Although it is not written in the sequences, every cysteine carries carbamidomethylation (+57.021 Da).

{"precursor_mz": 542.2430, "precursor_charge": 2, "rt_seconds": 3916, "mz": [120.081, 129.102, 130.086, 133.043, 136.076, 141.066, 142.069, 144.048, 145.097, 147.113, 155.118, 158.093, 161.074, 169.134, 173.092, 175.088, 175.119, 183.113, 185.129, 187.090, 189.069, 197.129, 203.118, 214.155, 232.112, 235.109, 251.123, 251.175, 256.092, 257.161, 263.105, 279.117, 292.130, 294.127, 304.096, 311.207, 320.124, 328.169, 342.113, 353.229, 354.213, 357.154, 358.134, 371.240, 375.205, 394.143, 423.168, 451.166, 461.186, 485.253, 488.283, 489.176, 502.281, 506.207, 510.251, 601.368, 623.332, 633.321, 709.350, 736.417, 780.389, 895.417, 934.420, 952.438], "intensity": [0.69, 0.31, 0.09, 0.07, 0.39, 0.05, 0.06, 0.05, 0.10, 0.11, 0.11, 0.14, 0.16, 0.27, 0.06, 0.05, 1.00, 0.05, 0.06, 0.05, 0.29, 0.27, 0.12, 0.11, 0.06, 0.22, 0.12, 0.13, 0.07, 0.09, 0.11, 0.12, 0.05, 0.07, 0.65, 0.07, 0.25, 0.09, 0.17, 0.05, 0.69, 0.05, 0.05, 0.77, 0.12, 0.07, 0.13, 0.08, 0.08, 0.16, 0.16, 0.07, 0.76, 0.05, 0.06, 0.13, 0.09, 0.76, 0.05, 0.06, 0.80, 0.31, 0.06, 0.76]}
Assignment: MGDFMMPVR (prob. 99%)
Modified residues: none | Formula: C46H74N12O12S3 | Precursor mass error: +0.3 ppm | Intensity explained: 72% | Cleavages seen: 7 of 8 | Protein match: Glutamate--tRNA ligase (gltX, Q73R87) | Protein positions: 462-470 | Order not fixed by the main ion series: P7-V8
Peak annotations: {"120.08": "imm F", "158.09": "y1-NH3", "161.07": "a2", "169.13": "int PV-CO", "175.12": "y1", "189.07": "b2", "197.13": "int PV", "251.12": "int FM-CO", "257.16": "y2-NH3", "279.12": "int FM", "304.10": "b3", "320.12": "int GDF", "328.17": "int MPV", "353.23": "y3-H2O", "354.21": "y3-NH3", "371.24": "y3", "394.14": "int DFM", "423.17": "a4", "451.17": "b4", "485.25": "y4-NH3", "502.28": "y4", "633.32": "y5", "780.39": "y6", "895.42": "y7", "934.42": "y8-H2O", "952.44": "y8"}

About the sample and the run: The sample analysed here came from Treponema denticola ATCC 35405. Recorded for this sample: strain: ATCC 35405. Digestion enzyme: trypsin. Data acquired on Q Exactive.